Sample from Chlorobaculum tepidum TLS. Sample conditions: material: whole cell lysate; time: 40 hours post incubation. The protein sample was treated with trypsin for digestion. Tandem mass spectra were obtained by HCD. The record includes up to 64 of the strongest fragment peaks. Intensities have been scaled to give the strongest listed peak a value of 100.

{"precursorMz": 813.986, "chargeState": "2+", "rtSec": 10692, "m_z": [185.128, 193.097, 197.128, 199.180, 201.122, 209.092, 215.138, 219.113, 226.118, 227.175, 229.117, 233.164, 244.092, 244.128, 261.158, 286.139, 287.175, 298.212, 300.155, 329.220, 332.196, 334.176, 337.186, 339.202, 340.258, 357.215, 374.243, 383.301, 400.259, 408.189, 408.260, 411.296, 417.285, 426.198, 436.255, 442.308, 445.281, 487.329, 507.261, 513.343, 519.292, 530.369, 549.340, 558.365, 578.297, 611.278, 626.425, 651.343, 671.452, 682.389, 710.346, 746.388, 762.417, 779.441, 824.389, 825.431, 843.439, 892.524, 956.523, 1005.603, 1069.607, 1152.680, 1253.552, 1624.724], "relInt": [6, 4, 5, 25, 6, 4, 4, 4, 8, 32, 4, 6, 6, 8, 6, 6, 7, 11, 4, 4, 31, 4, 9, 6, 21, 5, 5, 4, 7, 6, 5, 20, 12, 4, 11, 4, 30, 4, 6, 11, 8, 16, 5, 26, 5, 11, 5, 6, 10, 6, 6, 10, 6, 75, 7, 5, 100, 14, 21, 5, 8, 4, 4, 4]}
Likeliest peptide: LILAFILPPAAVM(ox)NK
Confidence in the match: 0.99
Modified residues: oxidation on M13
Calculated monoisotopic mass: 1625.9579 Da
Matched intensity: 74%
Backbone bonds with an ion: 11 of 14
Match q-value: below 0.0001
Protein match: Ric1 protein (CT0081, Q8KG87)
Protein positions: 6-20
Taxon: Chlorobaculum tepidum
Stretches of unproven order: P9-A10, N14-K15
Interpreted peaks: y(2) (261.16), y(3) (408.19), y(4) (507.26), y(5) (578.30), y(7) (746.39), y(8) (843.44), y(9) (956.52), y(10) (1069.61), b(2) (227.18), b(3) (340.26), b(4) (411.30), b(5) (558.37), b(6) (671.45), y(2)-NH3 (244.13), y(7)-CH4SO (682.39), y(8)-CH4SO (779.44), y(9)-CH4SO (892.52), y(10)-CH4SO (1005.60), y(11)-CH4SO (1152.68), a(2) (199.18), a(4) (383.30), a(5) (530.37), int LA (185.13), int AF (219.11), int ILA (298.21), int LAF (332.20), int PPAA (337.19), int PAAV (339.20), int FIL (374.24), int PPAAV (436.26), int ILAF (445.28)